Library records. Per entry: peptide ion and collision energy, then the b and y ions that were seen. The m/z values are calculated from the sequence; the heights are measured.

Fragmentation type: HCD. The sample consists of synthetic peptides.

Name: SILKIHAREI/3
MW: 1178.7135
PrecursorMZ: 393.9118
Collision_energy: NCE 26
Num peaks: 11
201.123 8 b(2)
313.174 5 y(5)(2+)
369.716 7 y(6)(2+)
417.246 1 y(3)
433.764 26 y(7)(2+)
488.283 11 y(4)
490.306 100 y(8)(2+)
546.848 6 y(9)(2+)
625.342 18 y(5)
738.426 18 y(6)
866.521 2 y(7)

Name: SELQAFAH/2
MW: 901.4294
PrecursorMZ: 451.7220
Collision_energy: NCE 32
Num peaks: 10
156.077 86 y(1)
217.082 100 b(2)
227.114 51 y(2)
287.143 2 y(5)(2+)
330.166 5 b(3)
343.685 4 y(6)(2+)
374.182 28 y(3)
445.219 58 y(4)
573.278 19 y(5)
686.362 34 y(6)

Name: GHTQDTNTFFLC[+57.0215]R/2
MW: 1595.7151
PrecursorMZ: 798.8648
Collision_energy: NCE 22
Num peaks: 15
175.119 20 y(1)
195.088 71 b(2)
296.135 33 b(3)
335.150 21 y(2)
424.194 21 b(4)
539.221 17 b(5)
595.302 28 y(4)
742.370 17 y(5)
754.311 16 b(7)
1002.428 18 b(9)
1058.509 36 y(8)
1149.496 19 b(10)
1173.536 19 y(9)
1301.594 53 y(10)
1402.642 100 y(11)

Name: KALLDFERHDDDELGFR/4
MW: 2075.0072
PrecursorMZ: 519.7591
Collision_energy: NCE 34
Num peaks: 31
175.119 31 y(1)
200.139 3 b(2)
246.650 7 y(4)(2+)
313.223 4 b(3)
322.187 8 y(2)
379.209 100 y(3)
409.216 2 b(10)(3+)
426.307 2 b(4)
447.558 7 b(11)(3+)
485.900 14 b(12)(3+)
487.277 2 b(8)(2+)
492.293 60 y(4)
512.567 6 y(12)(3+)
528.914 4 b(13)(3+)
541.334 8 b(5)
555.806 2 b(9)(2+)
588.604 3 y(14)(3+)
613.320 4 b(10)(2+)
621.336 25 y(5)
626.299 4 y(15)(3+)
630.292 5 y(10)(2+)
649.978 3 y(16)(3+)
670.833 6 b(11)(2+)
694.813 5 y(11)(2+)
728.347 18 b(12)(2+)
736.362 13 y(6)
768.347 7 y(12)(2+)
792.868 16 b(13)(2+)
825.861 15 y(13)(2+)
851.389 4 y(7)
882.403 12 y(14)(2+)

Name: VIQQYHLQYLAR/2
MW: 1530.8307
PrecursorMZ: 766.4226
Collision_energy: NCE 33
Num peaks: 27
175.119 27 y(1)
213.160 28 b(2)
246.156 17 y(2)
341.218 30 b(3)
359.240 12 y(3)
450.756 18 y(7)(2+)
469.277 15 b(4)
522.303 28 y(4)
532.288 10 y(8)(2+)
587.306 16 b(9)(2+)
596.317 15 y(9)(2+)
632.340 10 b(5)
650.362 49 y(5)
660.346 30 y(10)(2+)
716.888 30 y(11)(2+)
763.446 63 y(6)
769.399 15 b(6)
882.483 10 b(7)
900.505 100 y(7)
1010.542 6 b(8)
1063.568 71 y(8)
1173.605 7 b(9)
1191.627 56 y(9)
1286.689 2 b(10)
1319.686 43 y(10)
1357.726 2 b(11)
1432.770 1 y(11)

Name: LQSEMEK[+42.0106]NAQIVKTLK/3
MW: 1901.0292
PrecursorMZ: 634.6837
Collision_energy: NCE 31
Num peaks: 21
147.113 17 y(1)
242.150 37 b(2)
260.197 6 y(2)
329.182 3 b(3)
361.245 12 y(3)
489.340 16 y(4)
507.819 3 y(9)(2+)
588.408 17 y(5)
592.872 11 y(10)(2+)
657.393 15 y(11)(2+)
701.492 15 y(6)
722.913 34 y(12)(2+)
787.435 13 y(13)(2+)
829.551 10 y(7)
830.951 100 y(14)(2+)
894.980 8 y(15)(2+)
900.588 13 y(8)
1014.631 22 y(9)
1073.493 2 b(9)
1184.736 7 y(10)
1313.779 6 y(11)